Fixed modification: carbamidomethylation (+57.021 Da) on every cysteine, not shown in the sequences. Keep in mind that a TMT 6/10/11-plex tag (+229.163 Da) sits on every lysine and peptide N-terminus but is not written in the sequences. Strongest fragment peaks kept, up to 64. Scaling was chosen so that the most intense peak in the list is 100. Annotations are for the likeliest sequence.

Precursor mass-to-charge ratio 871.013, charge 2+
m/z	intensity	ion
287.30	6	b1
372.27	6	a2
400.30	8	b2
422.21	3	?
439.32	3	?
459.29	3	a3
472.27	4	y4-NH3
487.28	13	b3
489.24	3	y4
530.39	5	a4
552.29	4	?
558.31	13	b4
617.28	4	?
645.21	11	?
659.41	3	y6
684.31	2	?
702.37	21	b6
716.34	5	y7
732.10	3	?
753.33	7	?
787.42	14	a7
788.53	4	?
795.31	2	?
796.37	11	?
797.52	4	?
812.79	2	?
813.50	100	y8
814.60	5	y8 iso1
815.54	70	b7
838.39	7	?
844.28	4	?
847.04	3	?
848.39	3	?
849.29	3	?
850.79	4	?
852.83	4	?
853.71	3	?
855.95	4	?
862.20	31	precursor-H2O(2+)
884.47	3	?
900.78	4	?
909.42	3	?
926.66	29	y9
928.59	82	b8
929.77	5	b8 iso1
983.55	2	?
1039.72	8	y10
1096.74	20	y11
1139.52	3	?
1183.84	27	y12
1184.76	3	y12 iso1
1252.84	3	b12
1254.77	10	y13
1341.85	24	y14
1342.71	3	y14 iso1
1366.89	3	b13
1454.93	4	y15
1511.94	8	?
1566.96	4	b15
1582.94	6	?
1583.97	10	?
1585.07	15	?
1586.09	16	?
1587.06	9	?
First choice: GLSASGIIPGGLNISR
Chance of being right: 0.99
Elemental formula: C73[13C]4H134N21[15N]O23; Calculated mass: 1740.0097 Da; Source protein: L-serine ammonia-lyase (PAPYR_5807, A0ABQ8UM42)

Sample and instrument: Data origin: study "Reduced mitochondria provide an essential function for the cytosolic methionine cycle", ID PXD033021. The sample was taken from Paratrimastix pyriformis. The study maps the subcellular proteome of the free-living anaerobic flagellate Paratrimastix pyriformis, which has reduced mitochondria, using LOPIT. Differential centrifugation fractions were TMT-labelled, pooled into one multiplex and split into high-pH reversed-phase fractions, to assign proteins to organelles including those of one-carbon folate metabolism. Conditions of this sample: material: cells; tmt channels: differential centrifugation subcellular fractions (LOPIT). The peptides result from digestion with trypsin. Instrument and fragmentation method: Orbitrap Fusion, CID. The fragment scans are low resolution (about ±0.5 m/z).